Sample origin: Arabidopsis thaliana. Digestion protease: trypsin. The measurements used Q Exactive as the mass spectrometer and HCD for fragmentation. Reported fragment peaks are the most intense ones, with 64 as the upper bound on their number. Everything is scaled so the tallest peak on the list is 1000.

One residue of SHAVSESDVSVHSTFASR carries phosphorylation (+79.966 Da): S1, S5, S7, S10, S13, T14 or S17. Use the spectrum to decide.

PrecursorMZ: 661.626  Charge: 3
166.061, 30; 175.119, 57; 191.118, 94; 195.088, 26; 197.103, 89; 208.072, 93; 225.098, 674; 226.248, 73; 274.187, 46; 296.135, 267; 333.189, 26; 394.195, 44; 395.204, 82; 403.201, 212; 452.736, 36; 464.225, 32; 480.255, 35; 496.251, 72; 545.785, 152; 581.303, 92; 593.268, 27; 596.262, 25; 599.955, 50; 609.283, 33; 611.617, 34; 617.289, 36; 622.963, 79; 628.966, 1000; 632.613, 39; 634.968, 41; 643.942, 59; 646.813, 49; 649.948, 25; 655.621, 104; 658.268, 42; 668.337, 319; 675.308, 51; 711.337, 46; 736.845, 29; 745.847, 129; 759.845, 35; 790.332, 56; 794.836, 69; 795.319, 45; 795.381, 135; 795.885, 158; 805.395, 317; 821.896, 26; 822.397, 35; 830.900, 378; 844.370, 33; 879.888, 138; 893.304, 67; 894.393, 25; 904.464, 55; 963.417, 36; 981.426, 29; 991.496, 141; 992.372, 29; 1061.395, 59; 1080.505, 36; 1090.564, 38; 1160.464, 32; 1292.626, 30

Checked against y12^2 at 646.813, y13^2 at 711.337 and y12 at 1292.626: S5 fits, no fit for S7. A fit to b2 at 225.098, b3 at 296.135 and y16^2 at 879.888 is obtained with S5 and not with S1. The site that agrees with y9^2 at 496.251, y10^2 at 545.785 and y9 at 991.496 is S5 and not S10. S5 is the modified position, so the peptide reads SHAVS(+79.97)ESDVSVHSTFASR.

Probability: 99%
Peak annotations: {"175.119": "y1 +R", "333.189": "y3 +AS", "480.255": "y4 +F", "581.303": "y5 +T", "668.337": "y6 +S", "805.395": "y7 +H", "403.201": "y7^2", "904.464": "y8 +V", "452.736": "y8^2", "991.496": "y9 +S", "496.251": "y9^2", "1090.564": "y10 +V", "545.785": "y10^2", "1292.626": "y12 +SD", "646.813": "y12^2", "711.337": "y13^2 +E", "794.836": "y14^2 +S(+79.97)", "844.370": "y15^2 +V", "879.888": "y16^2 +A", "632.613": "y17^3 +H", "225.098": "b2 +SH", "296.135": "b3 +A", "395.204": "b4 +V", "893.304": "b8", "992.372": "b9 +V", "658.268": "b12^2 +SVH", "394.195": "y7-H2O^2", "745.847": "y14-H3PO4^2", "795.381": "y15-H3PO4^2", "830.900": "y16-H3PO4^2", "464.225": "b5-H3PO4", "593.268": "b6-H3PO4", "795.319": "b8-H3PO4", "894.393": "b9-H3PO4", "981.426": "b10-H3PO4", "1061.395": "b10-H2O", "1080.505": "b11-H3PO4", "1160.464": "b11-H2O", "609.283": "b12-H3PO4^2", "197.103": "a2", "628.966": "precursor-H3PO4^3", "655.621": "precursor-H2O^3", "795.885": "y15-H3PO4^2 isotope"}